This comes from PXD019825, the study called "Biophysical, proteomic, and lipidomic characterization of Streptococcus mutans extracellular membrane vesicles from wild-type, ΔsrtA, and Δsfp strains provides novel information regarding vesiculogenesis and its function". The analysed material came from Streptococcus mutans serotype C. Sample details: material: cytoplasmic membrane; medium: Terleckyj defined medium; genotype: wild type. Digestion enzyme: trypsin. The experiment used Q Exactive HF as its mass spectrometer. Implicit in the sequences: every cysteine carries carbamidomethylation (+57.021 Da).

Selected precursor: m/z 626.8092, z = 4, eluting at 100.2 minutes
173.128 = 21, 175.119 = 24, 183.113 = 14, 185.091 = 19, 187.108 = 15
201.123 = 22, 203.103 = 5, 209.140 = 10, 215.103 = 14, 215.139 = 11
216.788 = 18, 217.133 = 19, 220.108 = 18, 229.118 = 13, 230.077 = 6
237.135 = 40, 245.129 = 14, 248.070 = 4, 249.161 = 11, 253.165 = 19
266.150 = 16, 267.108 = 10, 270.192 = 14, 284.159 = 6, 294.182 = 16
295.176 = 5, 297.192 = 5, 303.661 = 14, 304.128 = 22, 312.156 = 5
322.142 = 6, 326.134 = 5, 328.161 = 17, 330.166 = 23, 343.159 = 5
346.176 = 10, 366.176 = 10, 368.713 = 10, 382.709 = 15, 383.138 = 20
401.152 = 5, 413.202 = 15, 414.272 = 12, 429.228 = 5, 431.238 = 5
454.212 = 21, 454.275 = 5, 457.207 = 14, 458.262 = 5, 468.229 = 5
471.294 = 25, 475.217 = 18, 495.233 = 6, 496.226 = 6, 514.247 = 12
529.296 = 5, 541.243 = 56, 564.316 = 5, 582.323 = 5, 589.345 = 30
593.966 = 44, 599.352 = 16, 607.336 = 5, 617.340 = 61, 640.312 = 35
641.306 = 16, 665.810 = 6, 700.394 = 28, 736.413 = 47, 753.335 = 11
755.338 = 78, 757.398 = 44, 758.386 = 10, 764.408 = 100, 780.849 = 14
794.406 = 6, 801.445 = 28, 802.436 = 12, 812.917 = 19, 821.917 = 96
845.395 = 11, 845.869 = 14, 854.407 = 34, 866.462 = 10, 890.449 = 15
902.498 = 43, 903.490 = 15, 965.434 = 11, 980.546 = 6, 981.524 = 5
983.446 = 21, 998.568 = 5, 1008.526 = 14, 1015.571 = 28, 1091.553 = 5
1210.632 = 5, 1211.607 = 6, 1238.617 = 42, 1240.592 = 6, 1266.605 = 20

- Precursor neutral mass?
  2503.208 Da [(m/z − 1.00728) × 4].

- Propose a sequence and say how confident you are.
  LRPSYFPFTEPSVEVDVSCFK
Match confidence: secure
Other candidates: none found

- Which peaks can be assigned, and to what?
  175.119: b3-H2O(2+) | 253.165: b2-NH3 | 266.150: PSV-H2O internal | 270.192: b2 | 284.159: PSV internal | 294.182: y2 | 346.176: PFT internal | 382.709: b6(2+) | 413.202: EPSV internal | 431.238: b7(2+) | 454.212: y3 | 454.275: b4 | 475.217: PFTE internal | 541.243: y4 | 589.345: a5 | 617.340: b5 | 640.312: y5 | 736.413: a6 | 755.338: y6 | 764.408: b6 | 854.407: y7 | 965.434: y8-H2O | 983.446: y8 | 1008.526: b8 | 1091.553: b9-H2O | 1210.632: a10 | 1238.617: b10 | 1266.605: y11